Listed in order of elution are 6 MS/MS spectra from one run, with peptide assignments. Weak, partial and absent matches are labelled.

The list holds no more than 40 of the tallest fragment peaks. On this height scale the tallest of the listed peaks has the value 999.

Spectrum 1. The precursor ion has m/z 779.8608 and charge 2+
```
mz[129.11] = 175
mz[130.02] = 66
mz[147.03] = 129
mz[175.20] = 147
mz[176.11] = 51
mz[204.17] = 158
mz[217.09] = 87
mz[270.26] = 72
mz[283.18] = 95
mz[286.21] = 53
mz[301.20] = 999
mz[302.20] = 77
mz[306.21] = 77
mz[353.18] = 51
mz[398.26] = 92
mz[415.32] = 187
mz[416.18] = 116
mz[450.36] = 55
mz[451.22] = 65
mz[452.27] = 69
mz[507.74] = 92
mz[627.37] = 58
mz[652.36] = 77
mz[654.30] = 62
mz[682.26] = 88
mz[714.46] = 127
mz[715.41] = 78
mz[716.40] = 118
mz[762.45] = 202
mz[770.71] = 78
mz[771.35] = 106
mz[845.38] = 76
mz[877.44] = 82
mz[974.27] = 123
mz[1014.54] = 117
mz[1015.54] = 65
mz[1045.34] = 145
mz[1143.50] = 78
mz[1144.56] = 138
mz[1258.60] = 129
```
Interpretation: DTAQQ(+0.98)HYEAVNPGK
Assignment confidence: 95%
Modified residues: deamidation on Q5; Chemical formula: C66H99N19O25; Calculated mass: 1557.7060 Da; Precursor neutral mass: 1557.707 Da
Assigned peaks:
  129.11 y1-H2O
  147.03 y1
  204.17 y2
  217.09 b2
  270.26 b3-H2O
  283.18 y3-H2O
  301.20 y3
  398.26 b4-H2O or y4-NH3
  415.32 y4
  416.18 b4
  507.74 y9 2+
  627.37 y11-H2O 2+
  654.30 a6
  682.26 b6
  714.46 y7
  770.71 parent-H2O 2+
  845.38 b7
  877.44 y8
  974.27 b8
  1014.54 y9
  1015.54 y9 iso1
  1045.34 b9
  1143.50 y10
  1144.56 b10
  1258.60 b11

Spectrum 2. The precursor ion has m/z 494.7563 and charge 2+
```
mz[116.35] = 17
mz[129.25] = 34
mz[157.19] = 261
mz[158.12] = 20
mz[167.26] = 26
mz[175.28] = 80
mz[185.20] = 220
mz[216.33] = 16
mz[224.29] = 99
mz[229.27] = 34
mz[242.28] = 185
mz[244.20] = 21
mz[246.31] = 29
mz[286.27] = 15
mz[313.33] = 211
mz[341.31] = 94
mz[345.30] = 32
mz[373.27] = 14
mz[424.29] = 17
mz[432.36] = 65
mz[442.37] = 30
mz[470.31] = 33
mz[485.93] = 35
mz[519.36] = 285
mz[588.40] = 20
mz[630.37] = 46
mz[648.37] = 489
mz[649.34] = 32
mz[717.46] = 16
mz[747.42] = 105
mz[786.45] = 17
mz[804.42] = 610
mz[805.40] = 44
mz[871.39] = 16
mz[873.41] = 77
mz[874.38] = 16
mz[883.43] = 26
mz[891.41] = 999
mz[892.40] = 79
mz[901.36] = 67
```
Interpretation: PSGVESSVAR
Assignment confidence: 99%
Modified residues: none; Chemical formula: C40H69N13O16; Calculated mass: 987.4985 Da; Precursor neutral mass: 987.498 Da; Cleavage: one end was not made by the enzyme
Assigned peaks:
  157.19 a2 or y1-H2O
  167.26 b2-H2O
  175.28 y1
  185.20 b2
  224.29 b3-H2O
  229.27 y2-NH3
  242.28 b3
  246.31 y2
  313.33 a4
  341.31 b4
  345.30 y3
  432.36 y4
  442.37 a5
  470.31 b5
  485.93 parent-H2O 2+
  519.36 y5
  630.37 y6-H2O
  648.37 y6
  649.34 y6 iso1
  747.42 y7
  804.42 y8
  805.40 y8 iso1
  891.41 y9
  892.40 y9 iso1

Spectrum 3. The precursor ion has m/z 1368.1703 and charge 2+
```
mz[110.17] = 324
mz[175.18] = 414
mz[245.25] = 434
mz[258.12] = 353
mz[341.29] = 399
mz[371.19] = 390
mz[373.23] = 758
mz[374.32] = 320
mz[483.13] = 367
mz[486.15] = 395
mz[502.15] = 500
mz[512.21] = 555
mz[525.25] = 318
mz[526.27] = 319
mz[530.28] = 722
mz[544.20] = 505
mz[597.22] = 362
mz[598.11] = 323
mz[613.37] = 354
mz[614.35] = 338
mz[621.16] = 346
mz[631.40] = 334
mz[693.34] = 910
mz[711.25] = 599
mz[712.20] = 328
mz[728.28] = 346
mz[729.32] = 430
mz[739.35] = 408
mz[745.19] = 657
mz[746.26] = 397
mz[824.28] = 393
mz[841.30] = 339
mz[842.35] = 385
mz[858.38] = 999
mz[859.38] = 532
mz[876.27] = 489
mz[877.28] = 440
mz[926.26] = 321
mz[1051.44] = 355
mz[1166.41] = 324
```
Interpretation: MLQEENIWIVGTAGEADHTLYQSK as its M+2 isotope
Assignment confidence: 70%
Also possible: MLQEEN(+0.98)IWIVGTAGEADHTLYQSK as its M+1 isotope [15%]
Precursor neutral mass: 2734.326 Da (M+2 peak)
Assigned peaks (best match):
  110.17 imm. H
  245.25 b2
  373.23 b3
  502.15 b4
  525.25 y4
  631.40 b5
  728.28 b6-NH3
  739.35 y6
  745.19 b6
  746.26 b6 iso1
  841.30 b7-NH3
  858.38 b7
  859.38 b7 iso1
  876.27 y7

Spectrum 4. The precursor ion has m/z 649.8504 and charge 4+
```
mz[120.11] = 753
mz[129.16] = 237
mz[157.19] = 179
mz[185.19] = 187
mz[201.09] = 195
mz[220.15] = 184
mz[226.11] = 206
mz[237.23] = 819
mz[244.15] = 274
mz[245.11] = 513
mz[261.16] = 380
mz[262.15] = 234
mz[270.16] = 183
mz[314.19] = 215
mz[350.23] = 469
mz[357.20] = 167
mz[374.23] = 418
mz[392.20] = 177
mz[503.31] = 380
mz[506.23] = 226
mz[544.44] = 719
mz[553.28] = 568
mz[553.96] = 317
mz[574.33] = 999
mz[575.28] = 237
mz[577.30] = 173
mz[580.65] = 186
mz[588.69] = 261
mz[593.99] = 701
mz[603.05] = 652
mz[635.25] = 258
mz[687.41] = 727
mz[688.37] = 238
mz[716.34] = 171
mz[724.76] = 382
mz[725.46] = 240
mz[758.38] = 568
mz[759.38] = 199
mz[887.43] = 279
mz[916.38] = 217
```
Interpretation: VHIINLEK(+57.02)TVPM(+15.99)FNEALAELNK
Assignment confidence: 70%
Precursor neutral mass: 2595.372 Da
Assigned peaks:
  120.11 imm. F
  129.16 y1-H2O
  237.23 b2
  244.15 y2-NH3
  261.16 y2
  350.23 b3
  357.20 y3-NH3
  374.23 y3
  503.31 y4
  553.28 b9 2+
  574.33 y5
  575.28 y5 iso1
  577.30 b5
  603.05 b10 2+
  687.41 y6
  688.37 y6 iso1
  724.76 b12 2+
  758.38 y7
  759.38 y7 iso1
  887.43 y8

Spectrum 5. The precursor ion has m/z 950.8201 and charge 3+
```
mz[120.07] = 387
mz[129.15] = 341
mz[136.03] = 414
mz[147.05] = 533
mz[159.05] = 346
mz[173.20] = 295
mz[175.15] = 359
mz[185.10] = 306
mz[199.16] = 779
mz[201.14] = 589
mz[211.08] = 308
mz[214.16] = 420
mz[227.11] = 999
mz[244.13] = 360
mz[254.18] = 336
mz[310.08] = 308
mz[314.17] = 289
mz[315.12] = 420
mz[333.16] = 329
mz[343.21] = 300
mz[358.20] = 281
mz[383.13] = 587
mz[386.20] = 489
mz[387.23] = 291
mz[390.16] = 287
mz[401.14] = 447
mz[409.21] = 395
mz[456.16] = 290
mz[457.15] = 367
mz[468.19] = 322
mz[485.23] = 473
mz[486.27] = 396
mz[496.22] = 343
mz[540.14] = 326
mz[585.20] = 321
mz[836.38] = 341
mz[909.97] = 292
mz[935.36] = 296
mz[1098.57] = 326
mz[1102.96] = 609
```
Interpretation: EVGDLAVVNTPVGEANWYVNAIEYVK as its M+1 isotope
Assignment confidence: 90%
Modified residues: none; Chemical formula: C130H197N31O41; Calculated mass: 2848.4283 Da; Precursor neutral mass: 2849.438 Da (M+1 peak)
Assigned peaks:
  129.15 y1-H2O
  136.03 imm. Y
  147.05 y1
  159.05 imm. W
  201.14 a2
  211.08 b2-H2O
  401.14 b4
  409.21 y3
  496.22 b5-H2O
  585.20 b6
  836.38 y7
  935.36 y8
  1098.57 y9

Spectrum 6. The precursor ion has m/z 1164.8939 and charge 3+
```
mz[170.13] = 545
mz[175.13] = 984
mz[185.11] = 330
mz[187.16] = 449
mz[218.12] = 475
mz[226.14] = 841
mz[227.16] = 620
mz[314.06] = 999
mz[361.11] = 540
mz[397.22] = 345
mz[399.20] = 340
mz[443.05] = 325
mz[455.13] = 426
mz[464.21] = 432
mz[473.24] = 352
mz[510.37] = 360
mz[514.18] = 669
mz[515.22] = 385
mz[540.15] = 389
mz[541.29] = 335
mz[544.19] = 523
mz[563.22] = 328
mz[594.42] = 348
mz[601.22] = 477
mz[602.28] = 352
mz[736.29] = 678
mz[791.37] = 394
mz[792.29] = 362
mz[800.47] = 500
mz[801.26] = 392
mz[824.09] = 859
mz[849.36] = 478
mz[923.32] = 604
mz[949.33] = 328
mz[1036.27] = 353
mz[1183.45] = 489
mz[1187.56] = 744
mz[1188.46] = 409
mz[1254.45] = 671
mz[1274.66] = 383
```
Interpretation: NMPESPEIFEQAMNNLPGAFSPQLLFLDADR as its M+1 isotope
Assignment confidence: 60%
Precursor neutral mass: 3491.660 Da (M+1 peak)
Assigned peaks:
  175.13 y1
  218.12 a2
  361.11 y3
  455.13 b4-NH3
  594.42 y10 2+
  736.29 y6
  824.09 y15 2+
  849.36 y7
  923.32 b16 2+
  1036.27 b19 2+
  1187.56 y10
  1188.46 y10 iso1
  1274.66 y11

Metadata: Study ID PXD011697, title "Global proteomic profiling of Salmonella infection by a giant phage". The sample analysed here came from Salmonella phage SPN3US. Conditions of this sample: material: cells; medium: M9CA medium with glucose. The peptides result from digestion with trypsin. Note that the instrument was Orbitrap Fusion Lumos. Fragment m/z values are accurate only to about 0.5.